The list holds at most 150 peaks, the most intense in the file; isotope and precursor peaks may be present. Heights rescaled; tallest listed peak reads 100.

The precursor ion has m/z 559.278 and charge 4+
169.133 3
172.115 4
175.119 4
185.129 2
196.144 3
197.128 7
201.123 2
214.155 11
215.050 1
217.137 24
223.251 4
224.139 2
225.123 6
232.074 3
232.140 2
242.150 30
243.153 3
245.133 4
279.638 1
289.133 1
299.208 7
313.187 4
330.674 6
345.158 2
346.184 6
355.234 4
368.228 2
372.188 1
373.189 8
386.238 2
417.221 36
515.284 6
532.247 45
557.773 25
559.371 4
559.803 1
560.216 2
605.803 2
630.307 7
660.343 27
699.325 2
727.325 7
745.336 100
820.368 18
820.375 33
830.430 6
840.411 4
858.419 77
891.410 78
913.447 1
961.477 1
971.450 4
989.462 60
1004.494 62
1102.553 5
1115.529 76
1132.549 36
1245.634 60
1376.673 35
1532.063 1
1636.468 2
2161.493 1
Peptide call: KGLSEDDLMIQLAC[Carbamidomethyl]KDANGR 0.99
Protein's organism: Nitrososphaera viennensis
Annotation: y_1 (175.119), internal LA (185.129), internal LS (201.123), internal IQ-CO (214.155), internal LM-CO (217.137), internal AC[Carbamidomethyl] (232.074), y_2 (232.140), internal IQ (242.150), internal IQ M+1 (243.153), internal LM (245.133), internal C[Carbamidomethyl]K (289.133), b_3 (299.208), internal QLA (313.187), y_6^2+ (330.674), internal LAC[Carbamidomethyl] (345.158), y_3 (346.184), internal IQL (355.234), b_4-H2O (368.228), internal MIQ (373.189), b_4 (386.238), y_4 (417.221), b_5 (515.284), y_5 (532.247), b_6 (630.307), y_6 (660.343), b_7-H2O (727.325), b_7 (745.336), y_7 (820.375), a_8 (830.430), b_8-H2O (840.411), b_8 (858.419), y_8 (891.410), b_9-H2O (971.450), b_9 (989.462), y_9 (1004.494), b_10 (1102.553), y_10-NH3 (1115.529), y_10 (1132.549), y_11 (1245.634), y_12 (1376.673)

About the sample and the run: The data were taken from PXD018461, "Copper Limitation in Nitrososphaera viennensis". In terms of species, the sample is from Nitrososphaera viennensis EN76. Conditions of this sample: strain: EN76; material: cells; treatment: copper limitation (TETA chelator); time: 13 days; extract: TRIzol protein extract. The protease here was trypsin. Instrument used: Q Exactive Plus. Processing: isotope clusters collapsed and converted to charge 1; other peaks left as measured.